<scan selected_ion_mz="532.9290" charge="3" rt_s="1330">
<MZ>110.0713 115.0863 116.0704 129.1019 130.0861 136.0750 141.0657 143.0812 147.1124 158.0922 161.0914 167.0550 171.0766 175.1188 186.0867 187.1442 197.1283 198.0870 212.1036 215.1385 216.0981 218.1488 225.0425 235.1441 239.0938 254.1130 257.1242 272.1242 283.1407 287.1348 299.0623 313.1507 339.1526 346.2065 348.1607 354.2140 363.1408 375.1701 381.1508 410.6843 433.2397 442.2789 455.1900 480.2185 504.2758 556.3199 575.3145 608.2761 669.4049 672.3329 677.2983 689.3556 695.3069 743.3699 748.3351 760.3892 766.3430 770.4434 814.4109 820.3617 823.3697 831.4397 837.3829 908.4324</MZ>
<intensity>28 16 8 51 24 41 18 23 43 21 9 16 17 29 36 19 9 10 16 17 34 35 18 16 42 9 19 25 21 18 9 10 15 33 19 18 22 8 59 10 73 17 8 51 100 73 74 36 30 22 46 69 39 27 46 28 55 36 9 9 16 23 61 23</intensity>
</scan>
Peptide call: NEHVQSAAANAASGAAK
Chance of being right: 0.99
Modified residues: none
Chemical formula: C64H105N23O25
Precursor mass error: -0.0 ppm
Bonds covered: 13 of 16
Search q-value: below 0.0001
Source protein: Secretory carrier-associated membrane protein (MEDL_64099, A0A8S3V5G3)
Protein positions: 305-321
Precursor neutral mass: 1595.765 Da
Peak identities: 110.0713 immonium H, 115.0863 int(AA-CO), 129.1019 y1-H2O, 130.0861 y1-NH3, 143.0812 int(AA), 147.1124 y1, 158.0922 int(AN-CO), 186.0867 int(AN), 216.0981 a2, 218.1488 y2, 257.1242 int(AAN), 287.1348 int(QSA), 339.1526 b6-H2O^2, 346.2065 y4, 348.1607 b6^2, 363.1408 b3-H2O, 381.1508 b3, 410.6843 b8-NH3^2, 433.2397 y5, 480.2185 b4, 504.2758 y6, 575.3145 y7, 608.2761 b5, 672.3329 y8-NH3, 677.2983 b6-H2O, 689.3556 y8, 695.3069 b6, 743.3699 y9-NH3, 748.3351 b7-H2O, 760.3892 y9, 766.3430 b7, 814.4109 y10-NH3, 820.3617 b8-NH3, 831.4397 y10, 837.3829 b8

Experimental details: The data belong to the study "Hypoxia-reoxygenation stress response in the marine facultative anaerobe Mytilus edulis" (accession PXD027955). organism=Mytilus edulis. Conditions of this sample: material: digestive gland mitochondria; extract: phosphoprotein enrichment; treatment: normoxic control. Proteolysis was carried out with trypsin. The spectra were recorded on Q Exactive.